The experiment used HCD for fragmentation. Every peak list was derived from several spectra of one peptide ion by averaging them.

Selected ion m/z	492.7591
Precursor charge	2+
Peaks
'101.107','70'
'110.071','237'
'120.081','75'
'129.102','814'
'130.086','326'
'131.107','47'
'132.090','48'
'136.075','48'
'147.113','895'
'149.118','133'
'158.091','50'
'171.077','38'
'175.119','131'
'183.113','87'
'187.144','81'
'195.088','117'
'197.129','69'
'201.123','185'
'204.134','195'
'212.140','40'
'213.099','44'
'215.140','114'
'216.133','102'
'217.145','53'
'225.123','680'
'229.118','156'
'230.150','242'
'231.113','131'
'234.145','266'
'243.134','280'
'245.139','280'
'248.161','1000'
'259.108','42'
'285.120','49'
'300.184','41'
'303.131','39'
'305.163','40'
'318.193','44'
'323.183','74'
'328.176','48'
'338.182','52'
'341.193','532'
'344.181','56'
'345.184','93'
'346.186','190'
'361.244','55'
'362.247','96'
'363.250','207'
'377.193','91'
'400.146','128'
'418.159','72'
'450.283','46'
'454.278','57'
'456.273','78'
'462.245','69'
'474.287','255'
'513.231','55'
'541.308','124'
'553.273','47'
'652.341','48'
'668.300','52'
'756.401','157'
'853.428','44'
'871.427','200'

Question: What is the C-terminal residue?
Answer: Lysine, symbol K.

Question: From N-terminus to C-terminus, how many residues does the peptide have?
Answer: The peptide is 9 residues long.

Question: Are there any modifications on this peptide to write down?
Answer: No.

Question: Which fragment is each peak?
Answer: 147.113 is y1 +K; 204.134 is y2 +G; 341.193 is y3 +H; 454.278 is y4 +I; 541.308 is y5 +S; 756.401 is y7 +SQ; 871.427 is y8 +D; 229.118 is b2 +ID; 129.102 is y1-H2O; 130.086 is y1-NH3; 323.183 is y3-H2O; 652.341 is y6-NH3; 513.231 is b5-H2O; 201.123 is a2; 285.120 is SQS-H2O internal; 303.131 is SQS internal; 338.182 is SIH internal; 418.159 is DSQS internal; 101.107 is imm. K; 110.071 is imm. H

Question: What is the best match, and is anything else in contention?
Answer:
- IDSQSIHGK 99%

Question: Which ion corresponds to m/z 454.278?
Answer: The ion at m/z 454.278 is y4, corresponding to the last 4 residues (IHGK), charge 1+.

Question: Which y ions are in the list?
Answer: y1, y2, y3, y4, y5, y7 and y8.